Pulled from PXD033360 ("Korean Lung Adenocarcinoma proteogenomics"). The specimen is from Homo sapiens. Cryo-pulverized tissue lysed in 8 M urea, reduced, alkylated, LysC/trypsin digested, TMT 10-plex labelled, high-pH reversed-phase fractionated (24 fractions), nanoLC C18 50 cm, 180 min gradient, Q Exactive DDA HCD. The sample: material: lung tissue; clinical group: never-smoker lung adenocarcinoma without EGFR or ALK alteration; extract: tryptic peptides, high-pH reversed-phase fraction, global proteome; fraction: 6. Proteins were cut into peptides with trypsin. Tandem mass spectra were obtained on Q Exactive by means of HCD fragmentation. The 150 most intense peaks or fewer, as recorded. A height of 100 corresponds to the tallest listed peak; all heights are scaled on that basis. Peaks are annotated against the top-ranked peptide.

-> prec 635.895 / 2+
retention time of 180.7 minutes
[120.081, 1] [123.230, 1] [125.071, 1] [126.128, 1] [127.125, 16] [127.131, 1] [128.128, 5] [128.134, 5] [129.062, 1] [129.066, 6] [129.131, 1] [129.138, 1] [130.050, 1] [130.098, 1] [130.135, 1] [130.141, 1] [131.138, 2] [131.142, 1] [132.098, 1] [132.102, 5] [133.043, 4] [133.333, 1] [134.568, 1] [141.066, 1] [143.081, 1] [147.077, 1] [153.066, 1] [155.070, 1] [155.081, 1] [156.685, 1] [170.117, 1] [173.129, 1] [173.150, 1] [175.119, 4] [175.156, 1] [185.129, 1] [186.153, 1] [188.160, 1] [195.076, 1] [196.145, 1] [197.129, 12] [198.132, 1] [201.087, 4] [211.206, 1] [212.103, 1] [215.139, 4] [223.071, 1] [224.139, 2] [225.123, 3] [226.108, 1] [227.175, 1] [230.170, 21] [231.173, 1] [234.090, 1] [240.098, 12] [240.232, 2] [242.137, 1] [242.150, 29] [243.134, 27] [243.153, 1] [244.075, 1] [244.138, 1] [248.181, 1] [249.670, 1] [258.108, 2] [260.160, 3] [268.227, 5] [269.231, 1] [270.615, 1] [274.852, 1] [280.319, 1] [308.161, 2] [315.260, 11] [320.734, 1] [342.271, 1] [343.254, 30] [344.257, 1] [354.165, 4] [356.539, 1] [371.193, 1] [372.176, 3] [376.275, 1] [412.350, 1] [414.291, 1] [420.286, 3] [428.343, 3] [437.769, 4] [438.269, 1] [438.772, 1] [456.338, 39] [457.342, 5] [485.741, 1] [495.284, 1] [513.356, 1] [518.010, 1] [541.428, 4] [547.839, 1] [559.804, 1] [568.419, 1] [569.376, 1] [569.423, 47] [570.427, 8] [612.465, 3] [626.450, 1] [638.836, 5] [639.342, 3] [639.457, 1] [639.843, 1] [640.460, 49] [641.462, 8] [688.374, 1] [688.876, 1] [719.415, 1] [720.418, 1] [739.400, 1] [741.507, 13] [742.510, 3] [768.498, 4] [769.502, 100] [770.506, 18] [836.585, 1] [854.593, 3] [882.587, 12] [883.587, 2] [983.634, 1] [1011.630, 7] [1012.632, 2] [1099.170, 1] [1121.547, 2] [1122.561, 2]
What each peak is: 132.102 y1 +L, 260.160 y2 +Q, 343.254 b1 +(tmt)-I, 456.338 b2 +L, 569.423 b3 +L, 640.460 b4 +A, 769.502 b5 +E, 882.587 b6 +L, 1011.630 b7 +E, 242.150 y2-H2O, 243.134 y2-NH3, 371.193 y3-H2O, 372.176 y3-NH3, 315.260 a1, 428.343 a2, 541.428 a3, 612.465 a4, 741.507 a5, 854.593 a6, 983.634 a7, 185.129 LA internal, 201.087 AE internal, 227.175 LL internal, 240.098 EQ-H2O internal, 258.108 EQ internal, 230.170 tag ion, 126.128 reporter ion, 127.125 reporter ion, 127.131 reporter ion, 128.128 reporter ion, 128.134 reporter ion, 129.131 reporter ion, 129.138 reporter ion, 130.135 reporter ion, 130.141 reporter ion, 131.138 reporter ion, 131.142 reporter ion, 231.173 tag ion isotope, 243.153 y2-H2O isotope, 244.138 y2-NH3 isotope, 344.257 b1 isotope, 457.342 b2 isotope, 570.427 b3 isotope, 641.462 b4 isotope, 742.510 a5 isotope, 770.506 b5 isotope, 883.587 b6 isotope, 1012.632 b7 isotope
Candidates:
1) (tmt)-ILLAELEQL [99%]
Theoretical neutral mass: 1269.7747 Da; Bonds covered: 8 of 8; Peptide ends: one end was not made by the enzyme